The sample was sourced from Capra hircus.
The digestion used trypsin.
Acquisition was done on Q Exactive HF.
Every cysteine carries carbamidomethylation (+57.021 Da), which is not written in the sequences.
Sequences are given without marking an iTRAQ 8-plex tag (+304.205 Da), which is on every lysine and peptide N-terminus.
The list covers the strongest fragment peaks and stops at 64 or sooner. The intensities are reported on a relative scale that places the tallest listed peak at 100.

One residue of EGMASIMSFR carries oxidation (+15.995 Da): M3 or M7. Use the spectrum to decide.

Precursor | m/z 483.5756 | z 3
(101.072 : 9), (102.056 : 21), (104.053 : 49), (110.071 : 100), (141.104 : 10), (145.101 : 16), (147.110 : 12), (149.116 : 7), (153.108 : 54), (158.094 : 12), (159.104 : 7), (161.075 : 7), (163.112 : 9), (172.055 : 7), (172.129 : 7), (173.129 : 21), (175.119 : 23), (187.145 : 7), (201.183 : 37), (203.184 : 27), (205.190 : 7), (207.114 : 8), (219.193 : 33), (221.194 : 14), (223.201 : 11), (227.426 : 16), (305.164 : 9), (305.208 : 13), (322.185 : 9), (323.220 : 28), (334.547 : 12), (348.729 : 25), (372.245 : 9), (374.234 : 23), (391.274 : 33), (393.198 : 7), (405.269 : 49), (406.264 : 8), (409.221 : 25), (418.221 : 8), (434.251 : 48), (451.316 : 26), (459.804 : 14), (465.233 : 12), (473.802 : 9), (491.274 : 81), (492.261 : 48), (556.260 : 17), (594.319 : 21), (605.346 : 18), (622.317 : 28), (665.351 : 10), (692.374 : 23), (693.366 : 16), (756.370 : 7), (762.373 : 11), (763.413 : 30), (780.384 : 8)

The modification is placed on M7, which gives EGMASIM(ox)SFR. y(4) at 556.260, b(3) at 622.317 and b(4) at 693.366: consistent with M7, not with M3.

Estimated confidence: 0.99
Peak identities: 491.27 b(2), 104.05 imm(M), 434.25 b(1), 763.41 y(7)-CH4SO, 622.32 b(3), 409.22 y(3), 175.12 y(1), 692.37 y(6)-CH4SO, 102.06 imm(E), 594.32 a(3), 556.26 y(4), 693.37 b(4), 158.09 y(1)-NH3, 762.37 b(5)-H2O, 322.19 y(2), 305.16 y(2)-NH3, 780.38 b(5), 406.26 a(1), 756.37 y(6)